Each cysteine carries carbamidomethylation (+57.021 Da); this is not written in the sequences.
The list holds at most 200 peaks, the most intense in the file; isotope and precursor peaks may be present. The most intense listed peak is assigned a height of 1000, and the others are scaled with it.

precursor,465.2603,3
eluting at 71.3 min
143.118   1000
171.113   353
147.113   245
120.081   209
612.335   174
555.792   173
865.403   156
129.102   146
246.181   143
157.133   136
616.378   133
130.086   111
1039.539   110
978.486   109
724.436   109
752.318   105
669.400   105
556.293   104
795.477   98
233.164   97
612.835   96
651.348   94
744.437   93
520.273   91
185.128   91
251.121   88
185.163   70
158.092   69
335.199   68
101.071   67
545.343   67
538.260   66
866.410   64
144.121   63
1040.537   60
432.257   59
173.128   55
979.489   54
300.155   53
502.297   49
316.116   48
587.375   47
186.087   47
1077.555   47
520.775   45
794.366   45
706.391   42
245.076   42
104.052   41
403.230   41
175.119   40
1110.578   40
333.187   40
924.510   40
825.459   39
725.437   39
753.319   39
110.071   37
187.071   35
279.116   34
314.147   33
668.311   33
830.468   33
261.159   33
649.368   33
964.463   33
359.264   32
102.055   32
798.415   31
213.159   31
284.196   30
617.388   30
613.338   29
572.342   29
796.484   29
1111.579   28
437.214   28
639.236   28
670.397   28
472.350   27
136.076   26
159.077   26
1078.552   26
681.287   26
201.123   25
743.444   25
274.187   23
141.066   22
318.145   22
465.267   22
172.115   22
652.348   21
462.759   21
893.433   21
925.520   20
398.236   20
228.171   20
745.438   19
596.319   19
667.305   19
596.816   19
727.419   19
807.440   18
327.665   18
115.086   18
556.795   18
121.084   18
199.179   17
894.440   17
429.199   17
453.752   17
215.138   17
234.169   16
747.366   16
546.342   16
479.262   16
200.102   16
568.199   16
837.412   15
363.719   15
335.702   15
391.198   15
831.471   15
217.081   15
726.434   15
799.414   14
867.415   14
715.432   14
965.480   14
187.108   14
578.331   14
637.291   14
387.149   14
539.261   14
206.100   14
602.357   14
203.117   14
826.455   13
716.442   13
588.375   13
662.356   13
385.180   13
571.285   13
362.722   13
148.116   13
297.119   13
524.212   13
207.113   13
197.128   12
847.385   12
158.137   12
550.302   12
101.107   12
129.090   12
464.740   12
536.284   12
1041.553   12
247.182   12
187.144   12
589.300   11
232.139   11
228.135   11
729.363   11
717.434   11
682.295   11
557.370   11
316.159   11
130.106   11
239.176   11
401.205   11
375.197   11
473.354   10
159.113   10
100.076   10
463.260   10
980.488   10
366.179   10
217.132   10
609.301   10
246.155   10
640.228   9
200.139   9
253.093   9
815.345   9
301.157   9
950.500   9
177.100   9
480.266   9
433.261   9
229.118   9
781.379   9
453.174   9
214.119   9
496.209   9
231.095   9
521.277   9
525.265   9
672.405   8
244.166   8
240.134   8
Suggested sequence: AVLADEAHDIIVK, 0.99
Elemental formula: C62H104N16O20
Explained intensity: 54%
Neutral mass: 1392.759 Da
Order not shown by the fragments: A1-V2
Peak assignments:
mz,ion
147.113,y(1) +K
246.181,y(2) +V
359.264,y(3) +I
472.350,y(4) +I
587.375,y(5) +D
724.436,y(6) +H
362.722,y(6)²⁺
795.477,y(7) +A
398.236,y(7)²⁺
924.510,y(8) +E
462.759,y(8)²⁺
1039.539,y(9) +D
520.273,y(9)²⁺
1110.578,y(10) +A
555.792,y(10)²⁺
612.335,y(11)²⁺ +L
171.113,b(2) +AV
284.196,b(3) +L
129.102,y(1)-H2O
130.086,y(1)-NH3
228.171,y(2)-H2O
453.752,y(8)-H2O²⁺
143.118,a(2)
157.133,int LA-CO
159.077,int AD-CO
185.128,int LA
185.163,int VL-CO
187.071,int AD
201.123,int DI-CO
213.159,int VL
217.081,int DE-CO
229.118,int DI
245.076,int DE
253.093,int HD
300.155,int LAD
316.116,int ADE
366.179,int HDI
387.149,int ADEA
429.199,int LADE
437.214,int AHDI
453.174,int DEAH
479.262,int HDII
101.107,imm. K
102.055,imm. E
110.071,imm. H
130.106,y(1)-H2O isotope
144.121,a(2) isotope
148.116,y(1) isotope
158.137,int LA-CO isotope
172.115,b(2) isotope
247.182,y(2) isotope
301.157,int LAD isotope
463.260,y(8)²⁺ isotope
473.354,y(4) isotope
480.266,int HDII isotope
520.775,y(9)²⁺ isotope
521.277,y(9)²⁺ 2nd isotope
556.293,y(10)²⁺ isotope
556.795,y(10)²⁺ 2nd isotope
588.375,y(5) isotope
612.835,y(11)²⁺ isotope
613.338,y(11)²⁺ 2nd isotope
725.437,y(6) isotope
726.434,y(6) 2nd isotope
796.484,y(7) isotope
925.520,y(8) isotope
1040.537,y(9) isotope
1111.579,y(10) isotope
Likely also present: KDFPTTGFVEVR (3+, m/z 465.91): y(1) 175.119, y(2) 274.187, b(3) 391.198, y(3) 403.230, y(4) 502.297, b(5) 589.300, y(5) 649.368, y(6) 706.391, b(7) 747.366, b(8) 894.440

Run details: FASP (pure cultures, matrix 1) or S-Trap (matrices 2, 3) lysis and tryptic digestion, C18 desalting; peptides mixed at defined ratios; 1 µg on 75 cm C18 nanoLC, 140 min gradient, Orbitrap Exploris 480 DDA top15. The digestion used trypsin. MS instrument: Orbitrap Exploris 480 | fragmentation: HCD.